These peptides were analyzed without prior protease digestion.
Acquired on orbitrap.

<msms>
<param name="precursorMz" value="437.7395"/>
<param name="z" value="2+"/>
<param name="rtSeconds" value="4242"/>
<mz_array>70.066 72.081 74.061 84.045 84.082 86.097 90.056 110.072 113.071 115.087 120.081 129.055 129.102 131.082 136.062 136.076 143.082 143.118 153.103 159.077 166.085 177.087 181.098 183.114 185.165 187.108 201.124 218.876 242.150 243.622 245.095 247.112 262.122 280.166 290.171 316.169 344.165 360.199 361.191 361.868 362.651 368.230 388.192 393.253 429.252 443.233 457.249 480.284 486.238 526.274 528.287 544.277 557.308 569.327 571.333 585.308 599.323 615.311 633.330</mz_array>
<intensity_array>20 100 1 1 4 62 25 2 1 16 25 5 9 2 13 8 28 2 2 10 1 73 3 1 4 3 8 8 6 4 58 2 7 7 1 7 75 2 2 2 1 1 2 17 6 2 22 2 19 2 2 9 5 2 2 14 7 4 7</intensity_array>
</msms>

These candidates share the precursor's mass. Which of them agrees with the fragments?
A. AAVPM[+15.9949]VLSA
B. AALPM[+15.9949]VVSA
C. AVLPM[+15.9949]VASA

A; AAVPM[+15.9949]VLSA. Matched b and y ions: 8 for A, 4 for B and 3 for C.

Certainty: secure, 99%
Interpreted peaks: 70.07 [Imm-P] | 72.08 [Imm-V] | 86.10 [Imm-L/I] | 90.06 [y1] | 115.09 [a2] | 143.08 [b2] | 159.08 [y2-H2O] | 177.09 [y2] | 183.11 [internal LS-H2O] | 201.12 [internal LS] | 242.15 [b3] | 245.10 [internal PM[+15.9949]] | 247.11 [internal M[+15.9949]V] | 290.17 [y3] | 344.17 [internal VPM[+15.9949]] | 443.23 [internal VPM[+15.9949]V] | 457.25 [internal PM[+15.9949]VL] | 486.24 [b5] | 544.28 [internal PM[+15.9949]VLS] | 569.33 [y6-CH4SO] | 585.31 [b6] | 633.33 [y6]